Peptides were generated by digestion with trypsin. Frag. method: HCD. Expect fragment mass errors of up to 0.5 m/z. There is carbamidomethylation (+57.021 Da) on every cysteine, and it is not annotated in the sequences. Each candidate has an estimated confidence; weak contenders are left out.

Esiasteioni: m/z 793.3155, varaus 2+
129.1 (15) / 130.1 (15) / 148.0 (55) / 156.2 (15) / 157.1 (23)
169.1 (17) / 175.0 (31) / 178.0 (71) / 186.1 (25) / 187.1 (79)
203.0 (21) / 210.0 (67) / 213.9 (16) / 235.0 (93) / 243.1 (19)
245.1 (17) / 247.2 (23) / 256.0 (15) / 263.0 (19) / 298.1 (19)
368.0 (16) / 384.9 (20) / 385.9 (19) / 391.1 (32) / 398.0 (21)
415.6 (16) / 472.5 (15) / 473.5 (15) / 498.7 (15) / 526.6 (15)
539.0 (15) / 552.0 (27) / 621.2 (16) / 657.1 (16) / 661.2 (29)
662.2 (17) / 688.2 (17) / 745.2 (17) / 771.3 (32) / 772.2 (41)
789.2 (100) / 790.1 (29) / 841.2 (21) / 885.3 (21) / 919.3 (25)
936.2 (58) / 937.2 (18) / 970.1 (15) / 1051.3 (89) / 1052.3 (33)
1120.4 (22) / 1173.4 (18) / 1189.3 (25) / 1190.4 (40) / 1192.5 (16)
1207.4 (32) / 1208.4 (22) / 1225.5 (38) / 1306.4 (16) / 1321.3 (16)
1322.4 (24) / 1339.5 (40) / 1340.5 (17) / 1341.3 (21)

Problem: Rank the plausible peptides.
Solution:
1. DFQCHTFDSSNVE: 0.99

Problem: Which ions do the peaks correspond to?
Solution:
y(1)-18 130.1
y(1) 148.0
a(2) 235.0
b(2)-18 245.1
y(2) 247.2
b(2) 263.0
b(3) 391.1
b(5) 688.2
b(6)-18 771.3
b(6)-17 772.2
b(6) 789.2
b(6)+i 790.1
b(7)-17 919.3
b(7) 936.2
b(7)+i 937.2
b(8) 1051.3
b(8)+i 1052.3
b(9)-18 1120.4
b(10)-18 1207.4
b(10) 1225.5
y(11)-17 1306.4
b(11)-17 1322.4
b(11) 1339.5
b(11)+i 1340.5

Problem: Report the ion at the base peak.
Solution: Peak m/z 789.2 -> b(6): the first 6 residues (DFQCHT), charge 1+.

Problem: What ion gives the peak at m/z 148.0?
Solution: The ion observed at m/z 148.0 is y(1). It represents the last residue (E), charge 1+.

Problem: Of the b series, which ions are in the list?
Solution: b2, b3, b5, b6, b7, b8, b10 and b11.

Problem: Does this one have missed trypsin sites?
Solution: Zero.